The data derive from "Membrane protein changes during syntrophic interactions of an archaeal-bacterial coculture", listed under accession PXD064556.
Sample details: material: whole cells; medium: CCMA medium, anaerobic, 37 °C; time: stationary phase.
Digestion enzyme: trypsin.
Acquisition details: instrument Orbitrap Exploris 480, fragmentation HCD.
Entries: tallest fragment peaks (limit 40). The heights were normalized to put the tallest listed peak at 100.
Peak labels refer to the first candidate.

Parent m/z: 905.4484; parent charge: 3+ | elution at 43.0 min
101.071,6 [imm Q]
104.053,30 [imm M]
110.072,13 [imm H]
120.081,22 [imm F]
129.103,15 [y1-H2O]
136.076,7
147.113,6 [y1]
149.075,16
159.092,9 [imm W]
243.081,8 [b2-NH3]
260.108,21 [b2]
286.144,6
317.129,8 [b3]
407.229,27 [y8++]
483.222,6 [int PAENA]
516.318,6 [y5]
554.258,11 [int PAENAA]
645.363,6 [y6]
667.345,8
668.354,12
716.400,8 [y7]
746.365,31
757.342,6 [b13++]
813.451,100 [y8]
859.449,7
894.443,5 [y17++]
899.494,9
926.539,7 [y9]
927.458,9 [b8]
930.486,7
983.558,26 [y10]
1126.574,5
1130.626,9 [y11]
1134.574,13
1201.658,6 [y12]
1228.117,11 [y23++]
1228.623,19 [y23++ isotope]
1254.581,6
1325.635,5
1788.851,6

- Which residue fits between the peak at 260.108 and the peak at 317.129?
  A difference of 57.021 is observed; it matches glycine (G), residue mass 57.021.

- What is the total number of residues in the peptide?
  Number of residues: 25.

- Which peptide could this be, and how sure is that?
  - MQGFNVLHPMGWDAFGLPAENAAIK (99%)

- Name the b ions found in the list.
  b2, b3, b8 and b13.